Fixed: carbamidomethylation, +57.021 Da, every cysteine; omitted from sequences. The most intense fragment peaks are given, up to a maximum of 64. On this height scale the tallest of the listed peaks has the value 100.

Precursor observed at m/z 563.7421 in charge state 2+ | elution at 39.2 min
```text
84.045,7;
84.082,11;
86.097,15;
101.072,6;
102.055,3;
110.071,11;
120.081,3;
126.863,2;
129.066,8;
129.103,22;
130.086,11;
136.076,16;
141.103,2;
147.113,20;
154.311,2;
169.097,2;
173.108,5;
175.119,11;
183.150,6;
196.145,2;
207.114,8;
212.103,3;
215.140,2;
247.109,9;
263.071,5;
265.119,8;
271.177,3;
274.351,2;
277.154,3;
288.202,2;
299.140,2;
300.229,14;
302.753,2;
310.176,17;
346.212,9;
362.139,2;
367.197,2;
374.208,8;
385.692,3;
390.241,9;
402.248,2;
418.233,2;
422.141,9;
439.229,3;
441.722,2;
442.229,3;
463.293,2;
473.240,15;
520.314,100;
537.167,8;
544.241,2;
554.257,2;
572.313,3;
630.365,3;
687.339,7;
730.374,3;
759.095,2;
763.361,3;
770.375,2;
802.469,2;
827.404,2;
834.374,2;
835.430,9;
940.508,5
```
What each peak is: y1 147.113, y2 310.176, y3 473.240, y4 572.313, y5 687.339, y6 834.374, y1-H2O 129.103, y1-NH3 130.086, y6-CH4SO 770.375, b3-H2O 422.141, b4-H2O 537.167, a1 102.055, a2 265.119, int(M[Oxidation]DV) 362.139, immonium E-H2O 84.045, immonium K-NH3 84.082, immonium Y 136.076
Candidate sequences:
- EYM[Oxidation]DVYYK: 0.99
Precursor error: +0.7 ppm; Intensity explained: 35%; Bonds covered: 6 of 7; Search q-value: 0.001; From protein: Larval serum protein 1 beta chain (Lsp1beta, P11996); Order not shown by the fragments: E1-Y2

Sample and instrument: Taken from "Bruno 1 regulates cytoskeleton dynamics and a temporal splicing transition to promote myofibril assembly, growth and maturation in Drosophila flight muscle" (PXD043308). The biological material was derived from Drosophila melanogaster. Sample conditions: material: flight muscle. Proteolysis: trypsin. These are HCD spectra acquired on Q Exactive HF.